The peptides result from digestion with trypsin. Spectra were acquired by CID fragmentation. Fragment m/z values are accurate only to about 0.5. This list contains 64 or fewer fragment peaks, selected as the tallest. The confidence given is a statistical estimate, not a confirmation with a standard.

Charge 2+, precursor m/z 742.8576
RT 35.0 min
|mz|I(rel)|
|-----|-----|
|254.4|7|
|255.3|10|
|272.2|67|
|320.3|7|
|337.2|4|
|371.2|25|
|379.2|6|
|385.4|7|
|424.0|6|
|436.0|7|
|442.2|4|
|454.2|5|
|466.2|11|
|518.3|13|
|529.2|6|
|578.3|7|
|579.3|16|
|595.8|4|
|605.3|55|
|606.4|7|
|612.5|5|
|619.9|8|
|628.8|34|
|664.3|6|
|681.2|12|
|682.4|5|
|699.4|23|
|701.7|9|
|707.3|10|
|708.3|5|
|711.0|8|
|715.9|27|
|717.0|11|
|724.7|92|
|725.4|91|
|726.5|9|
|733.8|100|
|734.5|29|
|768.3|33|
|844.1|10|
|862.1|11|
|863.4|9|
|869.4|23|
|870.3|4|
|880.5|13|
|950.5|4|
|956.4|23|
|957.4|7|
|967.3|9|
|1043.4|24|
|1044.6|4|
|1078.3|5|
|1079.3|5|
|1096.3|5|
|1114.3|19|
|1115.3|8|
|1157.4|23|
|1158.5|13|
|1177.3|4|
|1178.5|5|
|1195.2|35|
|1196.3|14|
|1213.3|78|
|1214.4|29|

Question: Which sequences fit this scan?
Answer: EVVNSSTYSM[Oxidation]VPR [99%]

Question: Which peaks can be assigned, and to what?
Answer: 733.8 -> prec-H2O^2+; 272.2 -> y2; 605.3 -> y5; 628.8 -> y11^2+; 768.3 -> y6; 371.2 -> y3; 1043.4 -> y9; 956.4 -> y8; 869.4 -> y7; 1157.4 -> y10; 1114.3 -> b10; 579.3 -> y10^2+; 518.3 -> y4; 880.5 -> b8; 1158.5 -> y10 iso1; 863.4 -> b8-NH3; 967.3 -> b9; 1115.3 -> b10 iso1; 957.4 -> y8 iso1; 606.4 -> y5 iso1; 529.2 -> b5; 442.2 -> b4; 1044.6 -> y9 iso1; 950.5 -> b9-NH3; 870.3 -> y7 iso1

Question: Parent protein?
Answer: Vancomycin resistance protein YoaR, contains peptidoglycan-binding and VanW domains (SAMN02745229_00798, A0A1M5UZT2, Butyrivibrio fibrisolvens), residues 429 to 441.